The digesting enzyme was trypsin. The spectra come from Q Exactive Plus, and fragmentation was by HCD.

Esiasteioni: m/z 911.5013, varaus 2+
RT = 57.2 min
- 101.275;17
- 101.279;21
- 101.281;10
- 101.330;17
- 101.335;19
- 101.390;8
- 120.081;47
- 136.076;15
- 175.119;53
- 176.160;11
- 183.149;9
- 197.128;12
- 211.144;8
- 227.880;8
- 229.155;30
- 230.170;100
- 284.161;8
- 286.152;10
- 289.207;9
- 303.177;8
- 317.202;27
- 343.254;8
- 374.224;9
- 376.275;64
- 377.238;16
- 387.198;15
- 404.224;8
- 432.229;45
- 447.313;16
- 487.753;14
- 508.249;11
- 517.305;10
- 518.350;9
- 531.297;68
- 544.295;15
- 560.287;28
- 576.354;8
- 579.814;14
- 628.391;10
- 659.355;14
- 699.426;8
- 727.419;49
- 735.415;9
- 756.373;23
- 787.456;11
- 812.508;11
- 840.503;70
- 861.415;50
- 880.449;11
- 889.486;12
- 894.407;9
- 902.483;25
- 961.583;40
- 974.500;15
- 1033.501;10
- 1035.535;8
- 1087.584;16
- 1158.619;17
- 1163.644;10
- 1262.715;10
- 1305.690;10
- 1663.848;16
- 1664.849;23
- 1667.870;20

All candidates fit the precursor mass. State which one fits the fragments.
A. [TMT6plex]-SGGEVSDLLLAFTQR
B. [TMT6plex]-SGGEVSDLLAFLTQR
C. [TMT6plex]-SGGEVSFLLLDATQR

Result: B, [TMT6plex]-SGGEVSDLLAFLTQR.

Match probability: 99%
Labelled peaks:
- 120.081: immonium F
- 175.119: y1
- 230.170: tag ion
- 286.152: y2-NH3
- 289.207: a1
- 303.177: y2
- 317.202: b1
- 374.224: b2
- 387.198: y3-NH3
- 404.224: y3
- 517.305: y4
- 560.287: b4
- 659.355: b5
- 735.415: y6
- 861.415: b7
- 961.583: y8
- 974.500: b8
- 1087.584: b9
- 1158.619: b10
- 1163.644: y10
- 1262.715: y11
- 1305.690: b11